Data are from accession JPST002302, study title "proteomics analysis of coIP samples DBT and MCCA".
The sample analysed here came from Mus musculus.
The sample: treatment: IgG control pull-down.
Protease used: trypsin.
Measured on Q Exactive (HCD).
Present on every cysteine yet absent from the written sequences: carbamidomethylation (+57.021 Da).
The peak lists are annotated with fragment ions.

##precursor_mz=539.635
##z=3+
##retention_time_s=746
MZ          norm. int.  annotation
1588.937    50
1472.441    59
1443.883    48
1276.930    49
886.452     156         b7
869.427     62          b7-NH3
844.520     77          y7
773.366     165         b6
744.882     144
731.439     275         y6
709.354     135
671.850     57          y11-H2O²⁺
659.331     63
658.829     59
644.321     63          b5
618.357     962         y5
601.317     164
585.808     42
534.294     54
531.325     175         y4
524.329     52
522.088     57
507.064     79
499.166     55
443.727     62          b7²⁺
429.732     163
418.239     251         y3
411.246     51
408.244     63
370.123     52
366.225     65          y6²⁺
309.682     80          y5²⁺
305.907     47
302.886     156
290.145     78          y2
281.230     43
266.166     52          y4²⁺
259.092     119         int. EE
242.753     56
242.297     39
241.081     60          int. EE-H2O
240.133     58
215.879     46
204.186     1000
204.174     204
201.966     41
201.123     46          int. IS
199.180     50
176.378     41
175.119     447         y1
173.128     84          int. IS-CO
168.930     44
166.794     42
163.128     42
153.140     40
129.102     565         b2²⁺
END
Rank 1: KKEEEELISLKDR, confident, 99%
Molecular formula: C69H121N19O25
Calculated mass: 1615.8781 Da
Share of listed intensity explained: 54%
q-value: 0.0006
Taxon: Mus musculus
Measured neutral mass: 1615.883 Da
Residues the ladder does not order: none